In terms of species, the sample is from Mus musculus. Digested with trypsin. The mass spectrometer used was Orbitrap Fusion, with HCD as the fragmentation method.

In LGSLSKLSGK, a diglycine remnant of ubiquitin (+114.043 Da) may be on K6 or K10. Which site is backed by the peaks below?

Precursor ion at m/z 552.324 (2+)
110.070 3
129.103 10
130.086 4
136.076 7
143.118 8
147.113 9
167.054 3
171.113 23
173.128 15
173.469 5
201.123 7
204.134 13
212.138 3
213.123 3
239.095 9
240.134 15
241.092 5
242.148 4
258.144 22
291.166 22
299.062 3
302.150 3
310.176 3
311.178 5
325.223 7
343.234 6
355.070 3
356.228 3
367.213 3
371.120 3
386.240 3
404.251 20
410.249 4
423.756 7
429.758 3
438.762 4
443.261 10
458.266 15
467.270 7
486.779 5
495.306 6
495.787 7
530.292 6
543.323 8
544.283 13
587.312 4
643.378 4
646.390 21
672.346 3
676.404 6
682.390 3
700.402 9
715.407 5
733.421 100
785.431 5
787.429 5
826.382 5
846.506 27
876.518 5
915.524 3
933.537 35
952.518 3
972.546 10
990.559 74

A fit to y2 at 204.134, y3 at 291.166 and y4 at 404.251 is obtained with K6 and not with K10. LGSLSK(gg)LSGK, modified at K6.

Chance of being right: 99%
Peak assignments:
y1 +K	147.113
y2 +G	204.134
y3 +S	291.166
y4 +L	404.251
y5 +K(gg)	646.390
y6 +S	733.421
y6 2+	367.213
y7 +L	846.506
y7 2+	423.756
y8 +S	933.537
y8 2+	467.270
y9 +G	990.559
y9 2+	495.787
b2 +LG	171.113
b3 +S	258.144
b5 +LS	458.266
b6 +K(gg)	700.402
y1-H2O	129.103
y1-NH3	130.086
y4-H2O	386.240
y6-H2O	715.407
y8-H2O	915.524
y9-H2O	972.546
y9-H2O 2+	486.779
b3-H2O	240.134
b6-H2O	682.390
a2	143.118
precursor-H2O 2+	543.323
internal-SL-CO	173.128
internal-SL	201.123
internal-K(gg)L	356.228
internal-LSK(gg)	443.261
internal-SLSK(gg)	530.292